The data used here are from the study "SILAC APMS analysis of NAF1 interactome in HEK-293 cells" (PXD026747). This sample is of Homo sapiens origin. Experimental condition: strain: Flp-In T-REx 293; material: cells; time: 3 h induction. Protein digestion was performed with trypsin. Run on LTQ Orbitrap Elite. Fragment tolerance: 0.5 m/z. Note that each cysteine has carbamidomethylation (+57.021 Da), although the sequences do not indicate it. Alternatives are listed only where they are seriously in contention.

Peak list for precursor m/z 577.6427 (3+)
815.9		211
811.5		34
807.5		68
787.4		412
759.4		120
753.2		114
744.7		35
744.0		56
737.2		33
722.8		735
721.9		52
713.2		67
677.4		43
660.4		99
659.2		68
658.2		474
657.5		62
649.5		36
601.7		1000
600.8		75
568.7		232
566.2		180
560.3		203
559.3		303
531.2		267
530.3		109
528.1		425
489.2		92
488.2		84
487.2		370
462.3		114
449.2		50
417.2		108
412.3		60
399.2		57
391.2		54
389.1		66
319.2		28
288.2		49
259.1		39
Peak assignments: 528.1 is y10 2+; 601.7 is y11 2+ +F; 658.2 is y12 2+ +I; 722.8 is y13 2+ +E; 815.9 is y15 2+ +GE; 288.2 is b3 +TGE; 417.2 is b4 +E; 530.3 is b5 +I; 677.4 is b6 +F; 568.7 is b11 2+; 319.2 is y3-NH3; 399.2 is b4-H2O
Leading candidate: TGEEIFGTIGMR[+6.0201]PNAK[+4.0251]
Match confidence: probable, 90%
Chemical formula: C68[13C]6H117[2H]4N21O24S; Calculated monoisotopic mass: 1729.9066 Da; Explained intensity: 52%; Bonds covered: 6 of 15; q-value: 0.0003; Organism: Homo sapiens; Neutral mass: 1729.906 Da; Order taken from the database: G2-E3, G7-M11, R12-K16